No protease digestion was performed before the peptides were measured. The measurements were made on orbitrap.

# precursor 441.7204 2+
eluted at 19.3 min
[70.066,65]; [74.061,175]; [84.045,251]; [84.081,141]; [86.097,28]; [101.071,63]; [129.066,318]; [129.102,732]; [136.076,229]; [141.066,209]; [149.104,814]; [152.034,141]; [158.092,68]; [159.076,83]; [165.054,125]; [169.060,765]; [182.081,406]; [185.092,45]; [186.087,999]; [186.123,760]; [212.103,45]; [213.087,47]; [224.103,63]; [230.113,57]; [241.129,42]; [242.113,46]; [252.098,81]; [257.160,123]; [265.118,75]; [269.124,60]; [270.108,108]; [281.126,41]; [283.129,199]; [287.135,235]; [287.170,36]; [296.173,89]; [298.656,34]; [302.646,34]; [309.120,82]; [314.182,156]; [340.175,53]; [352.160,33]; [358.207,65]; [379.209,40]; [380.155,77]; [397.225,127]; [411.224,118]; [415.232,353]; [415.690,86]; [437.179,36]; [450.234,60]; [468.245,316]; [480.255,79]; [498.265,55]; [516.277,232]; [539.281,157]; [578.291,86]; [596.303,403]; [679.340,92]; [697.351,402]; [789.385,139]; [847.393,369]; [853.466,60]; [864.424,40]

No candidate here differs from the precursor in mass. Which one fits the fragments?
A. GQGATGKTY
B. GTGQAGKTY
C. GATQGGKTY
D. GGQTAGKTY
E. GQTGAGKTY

GQTGAGKTY, listed as E. The counts of b and y ions that match are 6 for A, 6 for B, 6 for C, 5 for D and 10 for E.

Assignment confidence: near certain, 99%
Matched peaks:
y1: 182.081
y2: 283.129
y3: 411.224
y4: 468.245
y5: 539.281
y6: 596.303
y6^2: 298.656
y7: 697.351
b2: 186.087
b3: 287.135
y2-H2O: 265.118
y4-H2O: 450.234
y6-H2O: 578.291
y7-H2O: 679.340
y7-H2O^2: 340.175
b2-NH3: 169.060
b3-H2O: 269.124
b3-NH3: 270.108
a2: 158.092
internal GA: 129.066
internal TG-H2O: 141.066
internal TG: 159.076
internal GK: 186.123
internal QT-H2O: 212.103
internal QT: 230.113
internal AGK: 257.160
internal GKT: 287.170
internal GAGK: 314.182
internal AGKT: 358.207
imm(T): 74.061
imm(Q-NH3): 84.045
imm(K-NH3): 84.081
imm(Q): 101.071
imm(Y): 136.076